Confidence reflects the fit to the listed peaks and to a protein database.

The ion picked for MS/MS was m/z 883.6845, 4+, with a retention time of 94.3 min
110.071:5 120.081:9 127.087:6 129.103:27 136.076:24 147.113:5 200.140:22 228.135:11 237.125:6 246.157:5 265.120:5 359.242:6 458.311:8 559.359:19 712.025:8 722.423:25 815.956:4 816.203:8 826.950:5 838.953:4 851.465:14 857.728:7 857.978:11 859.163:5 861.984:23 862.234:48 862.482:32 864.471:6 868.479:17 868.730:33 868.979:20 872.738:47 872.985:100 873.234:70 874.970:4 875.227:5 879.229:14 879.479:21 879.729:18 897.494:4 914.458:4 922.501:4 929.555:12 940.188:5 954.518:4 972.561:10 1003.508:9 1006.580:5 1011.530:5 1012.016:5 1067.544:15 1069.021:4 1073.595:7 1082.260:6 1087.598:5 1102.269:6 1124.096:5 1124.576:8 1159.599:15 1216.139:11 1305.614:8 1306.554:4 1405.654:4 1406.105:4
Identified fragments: 246.157 [y2 +AR], 359.242 [y3 +L], 458.311 [y4 +V], 559.359 [y5 +T], 722.423 [y6 +Y], 851.465 [y7 +E], 922.501 [y8 +A], 265.120 [b2 +YT], 1011.530 [b17(2+)], 1305.614 [b22(2+)], 1405.654 [b24(2+) +AE], 237.125 [a2], 110.071 [immonium H], 120.081 [immonium F], 136.076 [immonium Y]
Proposed peptide: YTFESDKGLYQLLIHNVNEDDDAEYTVLAR (fairly confident)
Molecular formula: C157H235N39O54 | Intensity explained: 17% | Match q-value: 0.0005 | From protein: Titin (TTN, A0ABM5EUM0) | Neutral mass: 3530.709 Da | Order not shown by the fragments: Y1-T2, F3-V17, N18-D22, A29-R30

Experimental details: Organisms in this study: Anolis carolinensis and Pogona vitticeps. The sample: material: back skin. The peptides result from digestion with trypsin. These are HCD spectra acquired on Orbitrap Exploris 480.